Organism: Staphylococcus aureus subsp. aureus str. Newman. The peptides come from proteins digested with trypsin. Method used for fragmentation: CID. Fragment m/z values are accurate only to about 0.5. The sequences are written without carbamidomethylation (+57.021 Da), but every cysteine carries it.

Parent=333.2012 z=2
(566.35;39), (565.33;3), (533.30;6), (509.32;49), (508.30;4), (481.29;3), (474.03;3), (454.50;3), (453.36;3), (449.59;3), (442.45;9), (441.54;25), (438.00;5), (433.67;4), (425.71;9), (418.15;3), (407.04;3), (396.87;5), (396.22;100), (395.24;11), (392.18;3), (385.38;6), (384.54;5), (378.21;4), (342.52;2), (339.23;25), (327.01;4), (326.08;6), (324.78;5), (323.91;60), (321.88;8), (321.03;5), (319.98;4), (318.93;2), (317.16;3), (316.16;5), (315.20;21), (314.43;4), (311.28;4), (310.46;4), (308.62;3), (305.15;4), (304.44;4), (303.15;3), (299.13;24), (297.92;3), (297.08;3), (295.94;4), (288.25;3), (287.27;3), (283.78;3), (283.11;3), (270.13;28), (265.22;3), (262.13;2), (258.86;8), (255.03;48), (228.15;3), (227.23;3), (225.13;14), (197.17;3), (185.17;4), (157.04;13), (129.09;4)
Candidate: VGIGPGR[Label:13C(6)15N(4)] (prob. 98%)
Modifications: a heavy SILAC label on R7; Formula: C22[13C]6H50N6[15N]4O8; Calculated monoisotopic mass: 664.3896 Da; Error: -2.6 ppm; Cleavages seen: 5 of 6; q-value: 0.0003; Protein match: GMP reductase (guaC, A6QGN9); Protein positions: 166-172; Protein's organism: Staphylococcus aureus
Fragment annotation:
129.09,a2
157.04,b2
185.17,y1
225.13,y2-NH3
255.03,y5²⁺
270.13,b3
323.91,p-H2O²⁺
339.23,y3
396.22,y4
481.29,b6
509.32,y5
566.35,y6